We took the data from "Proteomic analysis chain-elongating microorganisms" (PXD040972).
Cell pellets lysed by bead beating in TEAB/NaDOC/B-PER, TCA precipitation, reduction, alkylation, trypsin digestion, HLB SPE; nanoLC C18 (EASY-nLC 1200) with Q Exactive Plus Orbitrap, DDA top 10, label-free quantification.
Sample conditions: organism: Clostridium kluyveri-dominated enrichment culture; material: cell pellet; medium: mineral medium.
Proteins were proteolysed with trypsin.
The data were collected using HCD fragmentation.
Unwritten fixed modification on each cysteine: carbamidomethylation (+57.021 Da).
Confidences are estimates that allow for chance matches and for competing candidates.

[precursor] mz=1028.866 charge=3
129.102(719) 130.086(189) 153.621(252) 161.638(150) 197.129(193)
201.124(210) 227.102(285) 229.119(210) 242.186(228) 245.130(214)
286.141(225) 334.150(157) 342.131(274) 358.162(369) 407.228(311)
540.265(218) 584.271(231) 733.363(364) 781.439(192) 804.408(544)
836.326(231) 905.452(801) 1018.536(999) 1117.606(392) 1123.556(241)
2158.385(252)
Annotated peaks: 129.10: y1-H2O, 130.09: y1-NH3, 201.12: internal EV-CO, 227.10: internal PE, 229.12: internal EV, 242.19: b2, 342.13: internal DPE, 358.16: internal LED, 540.27: internal PEVVD, 733.36: y6, 781.44: b7, 804.41: y7, 905.45: y8, 1018.54: y9, 1117.61: y10
Call: IKPEVVDPEDVEM(ox)LEDLVLTACNQALK (90%)
Molecular formula: C133H222N32O47S2
Theoretical neutral mass: 3083.5407 Da
Residues whose order the peaks leave open: I1-K2, P3-D7, P8-L17, C22-K27